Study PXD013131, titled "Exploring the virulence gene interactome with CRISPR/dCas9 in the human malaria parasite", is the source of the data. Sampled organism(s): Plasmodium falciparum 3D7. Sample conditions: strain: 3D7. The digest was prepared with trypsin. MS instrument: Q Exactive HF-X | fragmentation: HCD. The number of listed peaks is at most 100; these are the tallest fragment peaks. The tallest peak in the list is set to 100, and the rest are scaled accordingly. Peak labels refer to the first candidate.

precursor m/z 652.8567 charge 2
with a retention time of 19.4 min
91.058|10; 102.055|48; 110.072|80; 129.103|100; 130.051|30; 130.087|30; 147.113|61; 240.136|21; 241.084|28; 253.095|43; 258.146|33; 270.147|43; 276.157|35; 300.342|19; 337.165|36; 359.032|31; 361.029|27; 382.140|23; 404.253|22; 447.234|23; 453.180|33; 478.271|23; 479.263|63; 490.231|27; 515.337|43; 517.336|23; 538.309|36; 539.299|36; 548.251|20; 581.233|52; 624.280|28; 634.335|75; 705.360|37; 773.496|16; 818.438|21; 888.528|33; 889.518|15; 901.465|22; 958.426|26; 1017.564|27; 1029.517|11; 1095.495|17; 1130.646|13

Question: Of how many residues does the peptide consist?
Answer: 11 residues long.

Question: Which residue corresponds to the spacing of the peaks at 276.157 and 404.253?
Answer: The interval measures 128.096 and matches lysine (K), residue mass 128.095.

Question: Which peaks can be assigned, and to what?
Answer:
  102.055 immonium E
  129.103 y1-H2O
  130.087 y1-NH3
  147.113 y1
  258.146 y2-H2O
  270.147 b3-H2O
  276.157 y2
  404.253 y3
  517.336 y4
  773.496 y6
  888.528 y7
  901.465 b8
  1017.564 y8
  1130.646 y9

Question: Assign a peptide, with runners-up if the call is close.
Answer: SSLEDQKIKEK
Certainty: 99%

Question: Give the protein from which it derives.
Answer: Heat shock 70 kDa protein (P11144), residues 564 to 574; the same sequence is also encoded elsewhere (other genes: 2).